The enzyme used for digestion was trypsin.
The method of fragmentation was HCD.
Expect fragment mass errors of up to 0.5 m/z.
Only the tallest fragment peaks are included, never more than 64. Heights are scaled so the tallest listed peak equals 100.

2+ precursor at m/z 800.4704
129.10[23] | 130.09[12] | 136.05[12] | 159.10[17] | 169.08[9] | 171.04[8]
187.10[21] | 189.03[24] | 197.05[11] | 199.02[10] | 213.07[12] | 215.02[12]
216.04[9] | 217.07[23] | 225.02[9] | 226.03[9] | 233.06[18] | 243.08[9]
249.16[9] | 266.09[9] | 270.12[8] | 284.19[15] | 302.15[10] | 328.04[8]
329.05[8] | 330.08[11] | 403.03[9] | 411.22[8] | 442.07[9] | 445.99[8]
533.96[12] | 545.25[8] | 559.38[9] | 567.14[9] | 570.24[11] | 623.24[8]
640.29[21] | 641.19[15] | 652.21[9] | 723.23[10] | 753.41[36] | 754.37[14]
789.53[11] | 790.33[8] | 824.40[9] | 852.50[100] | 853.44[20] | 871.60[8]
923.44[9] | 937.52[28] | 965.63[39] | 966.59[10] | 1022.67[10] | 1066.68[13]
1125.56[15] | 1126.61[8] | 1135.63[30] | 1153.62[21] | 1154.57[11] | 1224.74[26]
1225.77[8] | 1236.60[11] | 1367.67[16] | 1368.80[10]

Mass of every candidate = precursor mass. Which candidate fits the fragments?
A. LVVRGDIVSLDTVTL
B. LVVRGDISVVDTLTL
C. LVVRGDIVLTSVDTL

Candidate C.

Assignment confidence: very high, 99%
Fragment assignments:
233.06  y2
213.07  b2
640.29  b6
753.41  b7
852.50  b8
965.63  b9
1066.68  b10
1153.62  b11
1367.67  b13
215.02  y2-H2O
330.08  y3-H2O
623.24  b6-NH3
1135.63  b11-H2O
284.19  a3
937.52  a9
1224.74  a12
754.37  b7 M+1
853.44  b8 M+1
966.59  b9 M+1
1154.57  b11 M+1
1368.80  b13 M+1